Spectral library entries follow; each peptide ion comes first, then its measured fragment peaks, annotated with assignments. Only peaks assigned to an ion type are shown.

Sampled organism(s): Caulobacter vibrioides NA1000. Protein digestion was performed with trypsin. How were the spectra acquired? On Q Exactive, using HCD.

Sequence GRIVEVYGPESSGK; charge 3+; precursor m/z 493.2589
102.055; 16.31 [Imm-E] | 129.102; 90.67 [y1-H2O] | 130.086; 31.96 [y1-NH3]
136.075; 100.00 [Imm-Y] | 147.112; 48.78 [y1] | 187.107; 20.28 [y2-NH3]
291.166; 7.33 [y3] | 302.649; 21.88 [y6 2+] | 331.162; 6.37 [y7 2+]
378.198; 13.27 [y4] | 507.240; 7.64 [y5] | 555.323; 39.43 [b5]
604.291; 16.89 [y6] | 626.401; 8.80 [a6] | 654.393; 35.08 [b6]
661.314; 31.84 [y7] | 824.376; 8.86 [y8]
Match confidence: almost certain, 99%